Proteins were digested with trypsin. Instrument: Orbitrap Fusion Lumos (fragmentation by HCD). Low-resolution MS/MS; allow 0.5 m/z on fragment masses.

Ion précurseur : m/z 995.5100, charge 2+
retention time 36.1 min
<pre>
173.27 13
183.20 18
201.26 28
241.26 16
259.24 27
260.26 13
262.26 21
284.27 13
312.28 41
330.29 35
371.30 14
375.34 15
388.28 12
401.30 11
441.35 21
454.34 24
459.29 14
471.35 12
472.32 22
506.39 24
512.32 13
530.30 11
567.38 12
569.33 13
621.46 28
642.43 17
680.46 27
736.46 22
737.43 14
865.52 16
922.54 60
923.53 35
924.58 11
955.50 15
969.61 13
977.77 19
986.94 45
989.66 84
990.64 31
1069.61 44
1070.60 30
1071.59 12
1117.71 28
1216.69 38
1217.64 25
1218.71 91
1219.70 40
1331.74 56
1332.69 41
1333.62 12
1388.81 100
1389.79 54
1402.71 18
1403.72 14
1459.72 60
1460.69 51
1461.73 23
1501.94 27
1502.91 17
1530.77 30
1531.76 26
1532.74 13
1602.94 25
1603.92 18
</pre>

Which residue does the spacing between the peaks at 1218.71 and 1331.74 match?
The spacing comes out at 113.03. That corresponds to leucine or isoleucine (L/I), residue mass 113.08.

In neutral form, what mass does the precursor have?
1989.005 Da, which is the difference m/z − 1.00728 multiplied by 2.

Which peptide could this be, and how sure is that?
1. QMQTLGITQPLVSGEMTR (prob. 0.99)

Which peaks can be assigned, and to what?
ion	m/z
y2-NH3+	259.24
b2+	260.26
b3-NH3+	371.30
b3+	388.28
b4-H2O+	471.35
b4-NH3+	472.32
b6-NH3+	642.43
y6+	680.46
prec-H2O++	986.94
y9+	989.66
y9+ 13C	990.64
y10+	1117.71
y11+	1218.71
y11+ 13C	1219.70
y12+	1331.74
y12+ 13C	1332.69
y13+	1388.81
y13+ 13C	1389.79
y14+	1501.94
y14+ 13C	1502.91
y15+	1602.94
y15+ 13C	1603.92